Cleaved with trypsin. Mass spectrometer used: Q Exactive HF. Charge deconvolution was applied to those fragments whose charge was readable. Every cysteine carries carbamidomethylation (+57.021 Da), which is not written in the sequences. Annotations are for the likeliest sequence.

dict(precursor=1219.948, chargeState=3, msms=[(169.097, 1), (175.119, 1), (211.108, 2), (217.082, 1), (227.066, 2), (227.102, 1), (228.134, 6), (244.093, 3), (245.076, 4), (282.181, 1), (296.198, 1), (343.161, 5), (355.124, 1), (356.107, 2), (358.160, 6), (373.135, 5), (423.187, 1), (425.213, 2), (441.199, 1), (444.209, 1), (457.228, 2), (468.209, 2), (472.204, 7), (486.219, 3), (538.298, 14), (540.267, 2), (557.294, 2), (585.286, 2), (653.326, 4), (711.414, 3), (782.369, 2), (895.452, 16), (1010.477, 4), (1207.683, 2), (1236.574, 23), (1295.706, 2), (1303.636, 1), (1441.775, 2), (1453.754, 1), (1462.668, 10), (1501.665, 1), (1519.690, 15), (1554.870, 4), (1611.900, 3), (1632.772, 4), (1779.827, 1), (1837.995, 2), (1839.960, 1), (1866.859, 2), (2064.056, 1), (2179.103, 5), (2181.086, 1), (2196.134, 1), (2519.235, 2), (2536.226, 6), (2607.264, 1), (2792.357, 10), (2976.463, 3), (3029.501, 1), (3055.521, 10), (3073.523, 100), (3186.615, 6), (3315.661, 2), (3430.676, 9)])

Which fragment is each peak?
y1 +R	175.119
y3 +YS	425.213
y4 +L	538.298
y5 +D	653.326
y6 +E	782.369
y7 +L	895.452
y8 +D	1010.477
y10 +PE	1236.574
y12 +PE	1462.668
y13 +G	1519.690
y14 +L	1632.772
y15 +F	1779.827
y16 +S	1866.859
y22	2519.235
y23^2 +S	1303.636
y25 +SV	2792.357
y27 +AL	2976.463
y28 +P	3073.523
y29 +I	3186.615
y30 +E	3315.661
y31 +D	3430.676
b2 +VQ	228.134
b3 +D	343.161
b4 +E	472.204
b5 +I	585.286
b12	1295.706
b21	2196.134
y13-H2O	1501.665
y28-H2O	3055.521
b2-NH3	211.108
a4	444.209
a5	557.294
internal PA	169.097
internal DE-CO	217.082
internal DE-H2O	227.066
internal PE	227.102
internal QD	244.093
internal DE	245.076
internal IPA	282.181
internal QDE-H2O	355.124
internal DEI	358.160
internal QDE	373.135
internal QDEI	486.219

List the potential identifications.
VQDEIPALSVSRPQTGLSFLGPEPEDLEDLYSR, very strong

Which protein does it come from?
26S proteasome regulatory subunit 6B (Psmc4, A0A9J7GMB7), residues 35 to 67; it is shared, with other genes numbering 2.